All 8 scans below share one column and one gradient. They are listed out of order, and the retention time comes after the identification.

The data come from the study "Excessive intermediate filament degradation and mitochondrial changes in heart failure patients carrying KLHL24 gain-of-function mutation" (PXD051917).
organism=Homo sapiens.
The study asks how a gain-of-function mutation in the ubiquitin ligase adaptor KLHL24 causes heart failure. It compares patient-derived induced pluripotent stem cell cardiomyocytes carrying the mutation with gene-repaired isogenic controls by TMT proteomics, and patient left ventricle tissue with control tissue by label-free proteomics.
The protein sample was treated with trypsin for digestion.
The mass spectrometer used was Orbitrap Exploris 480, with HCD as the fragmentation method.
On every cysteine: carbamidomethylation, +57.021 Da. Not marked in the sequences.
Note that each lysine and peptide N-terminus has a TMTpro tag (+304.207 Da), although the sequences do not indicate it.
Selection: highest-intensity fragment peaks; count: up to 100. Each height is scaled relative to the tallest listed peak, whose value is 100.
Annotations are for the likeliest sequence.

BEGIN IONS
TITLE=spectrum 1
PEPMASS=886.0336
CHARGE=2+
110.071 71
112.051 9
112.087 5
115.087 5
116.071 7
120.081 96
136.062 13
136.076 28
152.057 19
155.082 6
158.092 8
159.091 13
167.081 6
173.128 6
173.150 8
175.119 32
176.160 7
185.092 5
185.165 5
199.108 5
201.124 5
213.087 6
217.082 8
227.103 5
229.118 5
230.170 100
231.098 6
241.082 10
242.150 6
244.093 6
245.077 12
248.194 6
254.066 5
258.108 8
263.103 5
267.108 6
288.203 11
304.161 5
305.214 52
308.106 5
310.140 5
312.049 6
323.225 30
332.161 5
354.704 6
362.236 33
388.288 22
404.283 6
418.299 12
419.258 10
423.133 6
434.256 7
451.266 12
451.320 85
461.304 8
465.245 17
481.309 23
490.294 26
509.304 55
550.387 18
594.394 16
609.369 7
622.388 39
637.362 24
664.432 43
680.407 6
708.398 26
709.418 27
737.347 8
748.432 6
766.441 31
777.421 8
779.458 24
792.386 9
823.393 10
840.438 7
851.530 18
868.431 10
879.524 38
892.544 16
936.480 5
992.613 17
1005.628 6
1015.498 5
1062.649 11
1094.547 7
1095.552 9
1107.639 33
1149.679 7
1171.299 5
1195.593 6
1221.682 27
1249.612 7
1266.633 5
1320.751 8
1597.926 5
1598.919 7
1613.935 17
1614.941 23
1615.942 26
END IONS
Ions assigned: y1 +K 451.320, y2 +V 550.387, y3 +N 664.432, y4 +D 779.458, y5 +L 892.544, y6 +L 1005.628, y7 +G 1062.649, y8 +S 1149.679, b1 +G 362.236, b2 +F 509.304, b3 +L 622.388, b4 +S 709.418, b5 +G 766.441, b6 +L 879.524, b7 +L 992.613, b8 +D 1107.639, b9 +N 1221.682, b10 +V 1320.751, b5-H2O 748.432, a2 481.309, a3 594.394, a6 851.530, internal-LS-CO 173.128, internal-LS 201.124, internal-LD 229.118, imm F 120.081, cleaved tag 305.214
Call: GFLSGLLDNVK
Confidence: 0.99
Close rivals: none
RT: 129.6 min

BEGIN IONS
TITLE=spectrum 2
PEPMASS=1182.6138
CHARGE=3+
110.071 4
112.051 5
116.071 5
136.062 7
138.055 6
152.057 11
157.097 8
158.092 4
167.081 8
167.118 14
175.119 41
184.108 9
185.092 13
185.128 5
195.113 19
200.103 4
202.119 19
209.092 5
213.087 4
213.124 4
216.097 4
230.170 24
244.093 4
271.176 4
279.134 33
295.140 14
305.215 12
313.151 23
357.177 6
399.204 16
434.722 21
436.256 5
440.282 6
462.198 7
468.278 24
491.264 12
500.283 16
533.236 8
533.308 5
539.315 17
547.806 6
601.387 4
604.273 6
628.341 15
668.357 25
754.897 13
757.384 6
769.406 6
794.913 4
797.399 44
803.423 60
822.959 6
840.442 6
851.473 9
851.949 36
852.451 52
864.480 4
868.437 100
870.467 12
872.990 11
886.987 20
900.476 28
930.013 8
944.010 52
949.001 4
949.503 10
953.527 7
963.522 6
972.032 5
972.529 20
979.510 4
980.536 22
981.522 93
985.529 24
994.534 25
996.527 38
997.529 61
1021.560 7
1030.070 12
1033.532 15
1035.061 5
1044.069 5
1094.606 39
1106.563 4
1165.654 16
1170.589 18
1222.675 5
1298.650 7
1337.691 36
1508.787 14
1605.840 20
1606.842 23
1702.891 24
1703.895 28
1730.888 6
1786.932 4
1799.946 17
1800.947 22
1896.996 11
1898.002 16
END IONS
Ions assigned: y1 +R 175.119, y3^2 +VE 202.119, y4 +P 500.283, y5 +Q 628.341, y6 +E 757.384, y7 +L 870.467, y8 +Y 1033.532, y9 +H 1170.589, y10 +Q 1298.650, y12 +PL 1508.787, y12^2 754.897, y13 +P 1605.840, y13^2 803.423, y14 +P 1702.891, y14^2 851.949, y15 +P 1799.946, y15^2 900.476, y16 +P 1896.996, y16^2 949.001, b1 +Y 468.278, b2 +A 539.315, b3 +E 668.357, b4 +E 797.399, b5 +A 868.437, b6 +L 981.522, b7 +L 1094.606, b9 +AG 1222.675, b10 +D 1337.691, y1-NH3 158.092, y7-H2O 852.451, y13-NH3^2 794.913, a1 440.282, a4 769.406, a5 840.442, a6 953.527, internal-PS-CO 157.097, internal-PS-H2O 167.081, internal-PP-CO 167.118, internal-PS 185.092, internal-AL 185.128, internal-PP 195.113, internal-DP 213.087, internal-SQ 216.097, internal-AGD 244.093, internal-PSQ-H2O 295.140, internal-PSQ 313.151, internal-LAGD 357.177, internal-PPLQ 436.256, internal-PPPLQ 533.308, imm H 110.071, cleaved tag 305.215, y13 isotope 1606.842, y14 isotope 1703.895, y15 isotope 1800.947, y16 isotope 1898.002
Call: YAEEALLAGDPSQPPPPPLQHYLEQPVER
Confidence: 0.99
Close rivals: none
RT: 113.3 min

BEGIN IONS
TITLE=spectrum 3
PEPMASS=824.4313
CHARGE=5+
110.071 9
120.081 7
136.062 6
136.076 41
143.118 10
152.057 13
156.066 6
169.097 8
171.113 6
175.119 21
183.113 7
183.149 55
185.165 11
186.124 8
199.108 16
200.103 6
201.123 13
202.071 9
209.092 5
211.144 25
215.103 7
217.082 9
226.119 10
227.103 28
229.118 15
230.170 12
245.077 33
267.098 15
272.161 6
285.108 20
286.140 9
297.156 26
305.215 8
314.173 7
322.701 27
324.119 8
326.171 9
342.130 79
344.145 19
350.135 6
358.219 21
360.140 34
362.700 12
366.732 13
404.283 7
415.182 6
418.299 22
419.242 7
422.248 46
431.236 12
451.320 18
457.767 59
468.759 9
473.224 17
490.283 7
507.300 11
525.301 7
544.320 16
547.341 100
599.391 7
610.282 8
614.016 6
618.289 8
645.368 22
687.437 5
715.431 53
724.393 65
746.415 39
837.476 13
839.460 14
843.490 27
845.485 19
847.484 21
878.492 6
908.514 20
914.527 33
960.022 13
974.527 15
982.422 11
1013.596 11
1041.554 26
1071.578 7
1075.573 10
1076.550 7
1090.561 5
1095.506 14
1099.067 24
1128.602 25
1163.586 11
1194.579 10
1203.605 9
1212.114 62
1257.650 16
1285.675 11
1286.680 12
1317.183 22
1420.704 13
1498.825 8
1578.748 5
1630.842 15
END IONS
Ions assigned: y1 +R 175.119, y3 +QQ 431.236, y4 +L 544.320, y5 +T 645.368, y6 +T 746.415, y7 +V 845.485, y8 +E 974.527, y9 +T 1075.573, y13 1498.825, y15^2 +TR 878.492, y16^2 +Y 960.022, y17^2 +Y 1041.554, y18^2 +D 1099.067, y19^2 +E 1163.586, y20^2 +P 1212.114, y22^2 +PL 1317.183, b1 +I 418.299, b2 +E 547.341, b4 +PA 715.431, b5 +Q 843.490, b6 +A 914.527, b7 +V 1013.596, y11-NH3 1285.675, y18-NH3^2 1090.561, y20-NH3^2 1203.605, a4 687.437, internal-AVD 286.140, internal-PAQ 297.156, internal-PED-H2O 324.119, internal-VEP 326.171, internal-PED 342.130, internal-VDE 344.145, internal-AVDE 415.182, internal-PVNLT 525.301, imm Y 136.076, cleaved tag 305.215, y11-NH3 isotope 1286.680
Call: IEPAQAVDEVEPLPEDYYTRPVNLTEVTTLQQR
Confidence: 0.99
Close rivals: none
RT: 117.3 min

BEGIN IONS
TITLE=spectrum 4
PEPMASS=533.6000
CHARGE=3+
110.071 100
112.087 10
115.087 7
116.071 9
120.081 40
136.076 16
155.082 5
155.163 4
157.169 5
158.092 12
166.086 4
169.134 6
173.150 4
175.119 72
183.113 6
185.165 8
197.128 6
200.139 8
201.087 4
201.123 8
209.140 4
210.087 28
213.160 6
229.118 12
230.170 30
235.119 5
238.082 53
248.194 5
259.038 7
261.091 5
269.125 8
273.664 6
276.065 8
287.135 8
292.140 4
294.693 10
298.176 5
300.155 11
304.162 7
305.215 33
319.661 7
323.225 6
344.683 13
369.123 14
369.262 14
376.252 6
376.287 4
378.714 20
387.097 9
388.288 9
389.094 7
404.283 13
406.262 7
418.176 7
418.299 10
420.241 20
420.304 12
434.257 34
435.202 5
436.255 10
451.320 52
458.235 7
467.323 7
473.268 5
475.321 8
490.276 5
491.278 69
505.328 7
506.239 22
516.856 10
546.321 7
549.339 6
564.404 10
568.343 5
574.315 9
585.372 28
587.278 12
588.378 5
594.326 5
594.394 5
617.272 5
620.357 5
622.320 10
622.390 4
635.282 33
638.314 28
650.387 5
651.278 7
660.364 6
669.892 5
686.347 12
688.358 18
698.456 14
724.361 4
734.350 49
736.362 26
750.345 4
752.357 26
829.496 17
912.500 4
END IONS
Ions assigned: y1 +R 175.119, y2 +E 304.162, y3 +M 435.202, y4 +A 506.239, y5 +E 635.282, y6 +V 734.350, b1 +E 434.257, b2 +G 491.278, b3 +M[Oxidation] 638.314, b4 +N 752.357, y1-NH3 158.092, y2-NH3 287.135, y3-NH3 418.176, y5-H2O 617.272, b2-H2O 473.268, b3-CH4SO 574.315, b4-CH4SO 688.358, a1 406.262, a4 724.361, internal-VEA 300.155, imm R-NH3 112.087, cleaved tag 305.215
Call: EGM[Oxidation]NIVEAMER
Confidence: 0.99
Close rivals: none
RT: 88.0 min

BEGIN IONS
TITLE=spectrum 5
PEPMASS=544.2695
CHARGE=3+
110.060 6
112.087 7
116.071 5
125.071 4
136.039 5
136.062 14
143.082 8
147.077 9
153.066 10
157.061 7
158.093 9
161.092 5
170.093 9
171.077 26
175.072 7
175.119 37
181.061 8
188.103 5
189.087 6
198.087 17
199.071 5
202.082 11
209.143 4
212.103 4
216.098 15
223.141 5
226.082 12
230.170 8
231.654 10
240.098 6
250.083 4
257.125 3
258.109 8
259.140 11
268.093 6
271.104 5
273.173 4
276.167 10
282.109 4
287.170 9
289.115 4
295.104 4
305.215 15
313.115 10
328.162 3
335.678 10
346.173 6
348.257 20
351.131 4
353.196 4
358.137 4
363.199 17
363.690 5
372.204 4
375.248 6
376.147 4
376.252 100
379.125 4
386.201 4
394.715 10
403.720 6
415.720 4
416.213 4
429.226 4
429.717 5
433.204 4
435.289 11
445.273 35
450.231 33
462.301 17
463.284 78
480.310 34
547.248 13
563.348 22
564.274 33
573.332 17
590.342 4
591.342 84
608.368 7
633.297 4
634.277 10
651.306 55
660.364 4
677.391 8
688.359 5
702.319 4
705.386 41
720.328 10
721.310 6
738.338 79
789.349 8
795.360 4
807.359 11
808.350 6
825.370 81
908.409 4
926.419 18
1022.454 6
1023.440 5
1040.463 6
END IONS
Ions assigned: y1 +R 175.119, y2 +T 276.167, y3 +S 363.199, y4 +S 450.231, y5 +N 564.274, y6 +S 651.306, y7 +S 738.338, y8 +S 825.370, y9 +T 926.419, y10 +N 1040.463, b1 +A 376.252, b2 +S 463.284, b3 +Q 591.342, b4 +N 705.386, y1-NH3 158.093, y2-NH3 259.140, y3-NH3 346.173, y4-NH3 433.204, y5-NH3 547.248, y6-H2O 633.297, y6-NH3 634.277, y7-H2O 720.328, y7-NH3 721.310, y8-H2O 807.359, y8-NH3 808.350, y9-H2O 908.409, y10-H2O 1022.454, y10-NH3 1023.440, b2-H2O 445.273, b3-H2O 573.332, b4-NH3 688.359, a1 348.257, a2 435.289, a3 563.348, a4 677.391, internal-SS-CO 147.077, internal-SS-H2O 157.061, internal-TS-CO 161.092, internal-TS-H2O 171.077, internal-SS 175.072, internal-SQ-CO 188.103, internal-TS 189.087, internal-SQ-H2O 198.087, internal-SN 202.082, internal-SQ 216.098, internal-SSN-H2O 271.104, internal-SSN 289.115, internal-SSSN 376.147, imm R-NH3 112.087, cleaved tag 305.215
Call: ASQNTSSSNSSTR
Confidence: 0.99
Close rivals: none
RT: 27.5 min

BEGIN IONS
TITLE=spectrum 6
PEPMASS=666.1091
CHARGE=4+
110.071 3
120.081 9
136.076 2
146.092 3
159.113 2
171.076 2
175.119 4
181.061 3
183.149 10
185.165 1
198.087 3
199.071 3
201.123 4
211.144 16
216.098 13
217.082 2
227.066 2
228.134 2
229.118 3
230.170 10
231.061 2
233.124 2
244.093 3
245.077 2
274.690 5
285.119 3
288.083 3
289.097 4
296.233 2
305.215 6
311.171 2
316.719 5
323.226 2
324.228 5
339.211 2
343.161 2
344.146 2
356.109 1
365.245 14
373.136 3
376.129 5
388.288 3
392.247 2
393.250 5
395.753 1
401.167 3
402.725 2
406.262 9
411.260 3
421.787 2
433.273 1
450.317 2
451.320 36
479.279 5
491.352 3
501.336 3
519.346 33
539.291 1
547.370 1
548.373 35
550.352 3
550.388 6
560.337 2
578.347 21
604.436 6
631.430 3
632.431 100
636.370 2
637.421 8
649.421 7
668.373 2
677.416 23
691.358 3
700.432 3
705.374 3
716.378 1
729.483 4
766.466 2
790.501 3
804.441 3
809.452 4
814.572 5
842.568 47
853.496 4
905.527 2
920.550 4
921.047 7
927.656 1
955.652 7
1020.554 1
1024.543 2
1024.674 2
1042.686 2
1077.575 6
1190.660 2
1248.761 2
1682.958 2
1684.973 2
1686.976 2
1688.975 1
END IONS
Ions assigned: y1 +K 451.320, y2 +V 550.388, y3 +S 637.421, y4 +E 766.466, y5 +S 853.496, b1 +S 392.247, b2 +S 479.279, b3 +V 578.347, b4 +V 677.416, b5 +L 790.501, b6 +D 905.527, b7 +D 1020.554, b8 +G 1077.575, b9 +L 1190.660, b3-H2O 560.337, a3 550.352, a4 649.421, internal-DDG 288.083, internal-VQD 343.161, internal-LDD 344.146, internal-QDE 373.136, internal-LDDG 401.167, imm F 120.081, cleaved tag 305.215
Call: SSVVLDDGLVQDEFSESVK
Confidence: 0.99
Close rivals: none
RT: 112.5 min

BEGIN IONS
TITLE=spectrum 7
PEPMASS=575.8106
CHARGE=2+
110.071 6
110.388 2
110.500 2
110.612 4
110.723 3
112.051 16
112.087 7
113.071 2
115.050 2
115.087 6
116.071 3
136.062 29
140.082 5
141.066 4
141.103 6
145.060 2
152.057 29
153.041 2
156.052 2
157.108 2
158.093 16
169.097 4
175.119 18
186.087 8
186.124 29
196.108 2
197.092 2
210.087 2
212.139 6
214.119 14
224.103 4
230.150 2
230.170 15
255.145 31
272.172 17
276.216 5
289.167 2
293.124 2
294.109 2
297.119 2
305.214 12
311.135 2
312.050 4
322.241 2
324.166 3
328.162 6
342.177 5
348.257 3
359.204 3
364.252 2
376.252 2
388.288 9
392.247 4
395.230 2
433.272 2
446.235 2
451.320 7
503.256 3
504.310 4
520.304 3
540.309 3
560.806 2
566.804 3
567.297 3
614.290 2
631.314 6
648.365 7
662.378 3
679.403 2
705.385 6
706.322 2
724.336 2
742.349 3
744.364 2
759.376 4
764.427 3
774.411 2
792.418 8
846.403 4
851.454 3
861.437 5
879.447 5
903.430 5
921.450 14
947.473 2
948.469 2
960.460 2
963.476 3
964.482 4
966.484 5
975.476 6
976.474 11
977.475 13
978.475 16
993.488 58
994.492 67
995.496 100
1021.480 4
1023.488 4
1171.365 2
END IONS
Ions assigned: y1 +R 175.119, y2 +P 272.172, y3 +S 359.204, y4 +S 446.235, y5 +G 503.256, y7 +GA 631.314, y8 +Q 759.376, b1 +S 392.247, b2 +Q 520.304, b4 +GA 648.365, b5 +G 705.385, b6 +S 792.418, b7 +S 879.447, y1-H2O 157.108, y1-NH3 158.093, y2-NH3 255.145, y3-NH3 342.177, y7-NH3 614.290, y8-NH3 742.349, b6-H2O 774.411, b7-H2O 861.437, a1 364.252, a6 764.427, a7 851.454, p-H2O^2 566.804, p-NH3^2 567.297, imm R-NH3 112.087, cleaved tag 305.214
Call: SQGAGSSPR
Confidence: 0.99
Close rivals: none
RT: 29.7 min

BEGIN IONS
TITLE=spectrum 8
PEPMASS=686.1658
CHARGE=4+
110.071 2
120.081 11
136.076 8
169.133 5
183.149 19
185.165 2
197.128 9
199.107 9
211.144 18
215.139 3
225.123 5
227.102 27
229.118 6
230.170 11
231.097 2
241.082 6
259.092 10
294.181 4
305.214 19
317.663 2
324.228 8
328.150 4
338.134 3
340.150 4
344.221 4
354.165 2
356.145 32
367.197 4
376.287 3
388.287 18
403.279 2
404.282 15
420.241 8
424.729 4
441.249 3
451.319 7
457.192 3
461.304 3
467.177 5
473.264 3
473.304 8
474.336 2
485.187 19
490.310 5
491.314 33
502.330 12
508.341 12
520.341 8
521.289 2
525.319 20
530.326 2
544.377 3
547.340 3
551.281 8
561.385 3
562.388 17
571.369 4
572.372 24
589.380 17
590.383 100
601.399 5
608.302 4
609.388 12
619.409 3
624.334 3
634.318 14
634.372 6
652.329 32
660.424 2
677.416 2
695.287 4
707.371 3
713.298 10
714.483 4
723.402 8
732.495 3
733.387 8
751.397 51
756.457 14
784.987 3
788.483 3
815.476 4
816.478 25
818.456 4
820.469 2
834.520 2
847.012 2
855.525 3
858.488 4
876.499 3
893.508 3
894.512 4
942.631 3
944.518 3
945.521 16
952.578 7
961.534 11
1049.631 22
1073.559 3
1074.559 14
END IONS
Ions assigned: y1 +K 451.319, y2 +G 508.341, y3 +T 609.388, y4 +F 756.457, y5 +V 855.525, y6 +P 952.578, y7 +P 1049.631, y7^2 525.319, y9^2 +SK 784.987, y10^2 +V 834.520, b1 +D 420.241, b2 +M 551.281, b3 +T 652.329, b4 +V 751.397, b6 +PI 961.534, b10^2 847.012, y2-NH3 491.314, b3-H2O 634.318, b4-H2O 733.387, a3 624.334, a4 723.402, internal-PPV 294.181, internal-PIL 324.228, internal-PPVF 441.249, internal-VSK-H2O 601.399, internal-VSK 619.409, internal-LVSK 732.495, internal-PILVSK 942.631, imm F 120.081, cleaved tag 305.214
Call: DMTVPILVSKPPVFTGK
Confidence: 0.99
Close rivals: none
RT: 121.6 min